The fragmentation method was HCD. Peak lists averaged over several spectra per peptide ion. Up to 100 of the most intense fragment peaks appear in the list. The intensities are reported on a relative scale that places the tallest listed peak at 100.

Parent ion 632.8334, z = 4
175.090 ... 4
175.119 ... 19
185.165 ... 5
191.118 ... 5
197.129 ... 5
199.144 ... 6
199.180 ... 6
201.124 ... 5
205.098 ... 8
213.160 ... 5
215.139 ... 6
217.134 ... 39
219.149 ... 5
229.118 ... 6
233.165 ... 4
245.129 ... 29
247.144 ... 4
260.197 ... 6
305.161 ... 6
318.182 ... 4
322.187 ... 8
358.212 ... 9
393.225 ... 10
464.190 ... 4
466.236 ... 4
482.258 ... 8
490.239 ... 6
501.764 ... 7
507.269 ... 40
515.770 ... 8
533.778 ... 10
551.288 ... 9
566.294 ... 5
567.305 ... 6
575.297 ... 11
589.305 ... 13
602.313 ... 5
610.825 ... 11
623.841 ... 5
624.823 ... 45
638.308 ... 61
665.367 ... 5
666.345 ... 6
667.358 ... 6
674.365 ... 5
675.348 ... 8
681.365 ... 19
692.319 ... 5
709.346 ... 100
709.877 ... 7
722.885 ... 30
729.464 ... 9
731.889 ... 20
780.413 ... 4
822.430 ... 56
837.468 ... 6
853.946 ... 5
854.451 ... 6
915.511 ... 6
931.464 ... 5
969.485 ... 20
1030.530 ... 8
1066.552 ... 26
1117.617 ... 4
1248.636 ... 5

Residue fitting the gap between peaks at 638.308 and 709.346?
The match is alanine (A): gap 71.038, residue mass 71.037.

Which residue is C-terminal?
R, arginine.

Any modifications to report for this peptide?
No modifications to list.

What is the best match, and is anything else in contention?
DPNHKPELVFALTPFLAMNAFR
Confidence: high

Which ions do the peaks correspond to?
175.12  y1
185.17  internal-LV-CO
197.13  internal-LT-H2O
213.16  internal-LV
215.14  internal-LT
217.13  internal-PF-CO
219.15  internal-VF-CO
245.13  internal-PF
247.14  internal-VF
305.16  y2-NH3
318.18  internal-VFA
322.19  y2
358.21  internal-PFL
393.23  y3
464.19  b4
466.24  b8 2+
490.24  y4-NH3
507.27  y4
515.77  b9 2+
533.78  y9 2+
575.30  y10-H2O 2+
589.31  b10 2+
624.82  b11 2+
638.31  y5
667.36  y12-H2O 2+
681.37  b12 2+
692.32  y6-NH3
709.35  y6
722.89  b13-H2O 2+
731.89  b13 2+
780.41  b14 2+
822.43  y7
853.95  b15 2+
854.45  b15 2+ 13C
931.46  b8
1030.53  b9
1066.55  y9
1248.64  b11